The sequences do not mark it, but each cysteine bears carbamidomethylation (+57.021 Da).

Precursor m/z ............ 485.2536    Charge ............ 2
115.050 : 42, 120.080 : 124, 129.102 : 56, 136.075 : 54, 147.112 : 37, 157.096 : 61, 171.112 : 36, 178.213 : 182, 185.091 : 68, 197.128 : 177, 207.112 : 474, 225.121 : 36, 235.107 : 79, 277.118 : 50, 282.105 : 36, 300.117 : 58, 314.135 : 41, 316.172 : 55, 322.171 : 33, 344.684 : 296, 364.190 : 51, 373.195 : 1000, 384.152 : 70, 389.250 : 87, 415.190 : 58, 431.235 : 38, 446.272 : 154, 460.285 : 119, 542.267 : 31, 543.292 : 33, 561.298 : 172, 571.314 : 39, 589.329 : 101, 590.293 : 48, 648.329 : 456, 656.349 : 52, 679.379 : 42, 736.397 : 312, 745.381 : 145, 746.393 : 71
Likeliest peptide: (pyro)-QLPSDGK(gg)K
Certainty: strong, 95%
Modifications: cyclisation to pyroglutamate on the N-terminus and a diglycine remnant of ubiquitin on K7
Chemical formula: C41H68N12O15
Calculated mass: 968.4927 Da
Precursor mass error: -0.1 ppm
Share of listed intensity explained: 63%
Bond coverage: 6 of 7
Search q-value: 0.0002
From protein: ATP-binding cassette sub-family C member 4 (ABCC4, O15439)
Observed mass: 968.493 Da
Order not fixed by the main ion series: Q1-L2
Peak annotations:
y6++: 373.195
b2-H2O: 207.112
y5: 648.329
a2: 197.128
y4: 561.298
y3: 446.272
y6: 745.381
y2: 389.250
internal PS: 185.091
internal PS-CO: 157.096
internal PSD: 300.117
internal DGK(gg): 415.190
y1-H2O: 129.102
y6-H2O++: 364.190
y1: 147.112
internal PSD-H2O: 282.105
b2: 225.121
b3: 322.171
y4-H2O: 543.292

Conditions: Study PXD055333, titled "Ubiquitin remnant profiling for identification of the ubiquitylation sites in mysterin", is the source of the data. Sample organism: Homo sapiens. Sample details: strain: HEK293T; material: cells; genotype: mysterin RING finger and RZ finger mutant (H4014N/H4509A) overexpression; extract: K-ε-GG ubiquitin remnant peptide enrichment. The protease used was trypsin. MS2 spectra: HCD, acquired on Orbitrap Fusion Lumos.